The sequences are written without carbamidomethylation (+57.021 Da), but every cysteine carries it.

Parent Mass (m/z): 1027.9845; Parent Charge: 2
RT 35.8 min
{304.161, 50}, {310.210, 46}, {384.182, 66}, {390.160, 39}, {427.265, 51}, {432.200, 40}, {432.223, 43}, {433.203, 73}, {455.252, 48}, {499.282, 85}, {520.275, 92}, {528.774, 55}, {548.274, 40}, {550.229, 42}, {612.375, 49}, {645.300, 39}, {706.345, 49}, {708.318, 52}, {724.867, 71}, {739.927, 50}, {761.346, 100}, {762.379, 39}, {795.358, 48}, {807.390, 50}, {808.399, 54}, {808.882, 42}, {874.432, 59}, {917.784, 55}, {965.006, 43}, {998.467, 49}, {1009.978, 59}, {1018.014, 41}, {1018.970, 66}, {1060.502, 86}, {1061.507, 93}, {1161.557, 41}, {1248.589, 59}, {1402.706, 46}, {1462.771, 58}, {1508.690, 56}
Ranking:
- LYDGVSATSTWLNDVEER, probability 99%
PTMs: none; Chemical formula: C89H135N23O33; Mass error: -2.3 ppm; Intensity explained: 39%; Bonds covered: 9 of 17; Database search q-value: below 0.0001; Protein's organism: Mus musculus; Stretches of unproven order: L1-V5, S6-A7, N13-V15, E17-R18
Ions assigned:
m/z 304.161: y2
m/z 433.203: y3
m/z 520.275: a5
m/z 548.274: b5
m/z 706.345: b7
m/z 761.346: y6
m/z 807.390: b8
m/z 874.432: y7
m/z 1018.970: parent-H2O++
m/z 1060.502: y8
m/z 1061.507: y8 M+1
m/z 1161.557: y9
m/z 1248.589: y10

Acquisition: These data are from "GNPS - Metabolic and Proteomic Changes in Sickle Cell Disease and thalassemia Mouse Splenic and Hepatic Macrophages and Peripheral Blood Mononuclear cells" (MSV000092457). The sample is from Mus musculus. The study asks how macrophage metabolism and proteome are reprogrammed in two mouse models of beta-globin disorders: Berkeley sickle cell mice (Berk-ss) and beta-thalassemia mice (Hbbth3/+). Both are compared with background C57BL6/J mice. Spleen macrophages, liver macrophages and peripheral blood mononuclear cells were profiled by metabolomics and proteomics. Conditions of this sample: material: spleen macrophages; health: beta-thalassemia; genotype: Hbbth3/+ (heterozygous beta1/beta2 globin deletion). For digestion, trypsin was used. Recorded on timsTOF Pro 2.